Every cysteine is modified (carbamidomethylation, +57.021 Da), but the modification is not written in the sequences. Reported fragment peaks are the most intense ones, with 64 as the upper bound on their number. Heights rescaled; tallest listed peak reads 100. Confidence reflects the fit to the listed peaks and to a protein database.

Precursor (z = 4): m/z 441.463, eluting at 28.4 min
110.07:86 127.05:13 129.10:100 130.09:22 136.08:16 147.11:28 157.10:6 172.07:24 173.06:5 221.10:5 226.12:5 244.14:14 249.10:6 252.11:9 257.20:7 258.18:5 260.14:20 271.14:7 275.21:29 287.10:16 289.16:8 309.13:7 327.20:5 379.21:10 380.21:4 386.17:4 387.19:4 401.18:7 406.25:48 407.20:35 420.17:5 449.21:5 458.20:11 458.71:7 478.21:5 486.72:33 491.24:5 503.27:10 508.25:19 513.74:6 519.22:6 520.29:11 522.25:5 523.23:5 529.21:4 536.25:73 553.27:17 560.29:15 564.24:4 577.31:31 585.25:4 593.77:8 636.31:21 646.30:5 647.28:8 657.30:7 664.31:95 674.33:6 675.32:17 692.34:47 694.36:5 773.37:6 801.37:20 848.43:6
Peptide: RSYEQHNGVDGNMKK
How sure: 0.99
Chemical formula: C72H115N25O25S
Theoretical neutral mass: 1761.8217 Da
Bond coverage: 13 of 14
Organism: Homo sapiens
Measured neutral mass: 1761.823 Da
Order taken from the database: R1-S2
Annotated peaks: 147.11 -> y1 +K, 275.21 -> y2 +K, 406.25 -> y3 +M, 520.29 -> y4 +N, 577.31 -> y5 +G, 289.16 -> y5²⁺, 692.34 -> y6 +D, 848.43 -> y8 +GV, 244.14 -> b2 +RS, 407.20 -> b3 +Y, 536.25 -> b4 +E, 664.31 -> b5 +Q, 801.37 -> b6 +H, 401.18 -> b6²⁺, 486.72 -> b8²⁺ +NG, 593.77 -> b10²⁺ +VD, 129.10 -> y1-H2O, 130.09 -> y1-NH3, 257.20 -> y2-H2O, 258.18 -> y2-NH3, 503.27 -> y4-NH3, 560.29 -> y5-NH3, 674.33 -> y6-H2O, 675.32 -> y6-NH3, 519.22 -> b4-NH3, 646.30 -> b5-H2O, 647.28 -> b5-NH3, 478.21 -> b8-NH3²⁺, 585.25 -> b10-NH3²⁺, 379.21 -> a3, 508.25 -> a4, 636.31 -> a5, 773.37 -> a6, 157.10 -> int GV, 172.07 -> int NG, 173.06 -> int DG, 252.11 -> int HN, 260.14 -> int MK, 271.14 -> int NGV, 287.10 -> int DGN, 309.13 -> int HNG, 386.17 -> int NGVD, 110.07 -> H immonium, 136.08 -> Y immonium

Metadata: This sample is of Homo sapiens origin. Conditions of this sample: strain: HEK293T; material: cells; method: Q Exactive, data-dependent MS/MS. enzyme=trypsin. The technique used to fragment the peptides was HCD.